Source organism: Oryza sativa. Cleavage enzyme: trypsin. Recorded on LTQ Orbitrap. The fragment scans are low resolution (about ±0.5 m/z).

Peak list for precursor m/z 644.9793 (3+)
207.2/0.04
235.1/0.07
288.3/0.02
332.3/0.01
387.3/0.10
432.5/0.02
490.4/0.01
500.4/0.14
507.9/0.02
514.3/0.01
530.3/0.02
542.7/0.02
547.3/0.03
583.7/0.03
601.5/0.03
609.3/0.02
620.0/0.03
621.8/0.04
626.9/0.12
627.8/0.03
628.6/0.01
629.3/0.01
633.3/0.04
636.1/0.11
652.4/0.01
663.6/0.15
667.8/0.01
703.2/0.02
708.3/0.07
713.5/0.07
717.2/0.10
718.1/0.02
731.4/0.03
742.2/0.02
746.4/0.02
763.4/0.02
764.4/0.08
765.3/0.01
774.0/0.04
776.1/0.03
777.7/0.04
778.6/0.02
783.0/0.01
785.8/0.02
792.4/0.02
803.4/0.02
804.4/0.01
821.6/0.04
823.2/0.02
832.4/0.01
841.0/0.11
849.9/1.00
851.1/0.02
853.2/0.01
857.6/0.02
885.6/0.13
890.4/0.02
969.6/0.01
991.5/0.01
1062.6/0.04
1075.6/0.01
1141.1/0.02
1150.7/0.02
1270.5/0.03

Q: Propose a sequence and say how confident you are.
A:
1. YAGSEFKGEDGEYIVLR	very high

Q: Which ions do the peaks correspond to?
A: 207.2 [a2]; 235.1 [b2]; 387.3 [y3]; 500.4 [y4]; 547.3 [y9^2]; 626.9 [b12-H2O^2]; 636.1 [b12^2]; 663.6 [y5]; 708.3 [b13-H2O^2]; 713.5 [y12^2]; 717.2 [b13^2]; 774.0 [b14^2]; 821.6 [y14^2]; 841.0 [y15-H2O^2]; 849.9 [y15^2]; 885.6 [y16^2]; 1270.5 [b12]

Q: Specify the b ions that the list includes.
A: b2, b12, b13 and b14.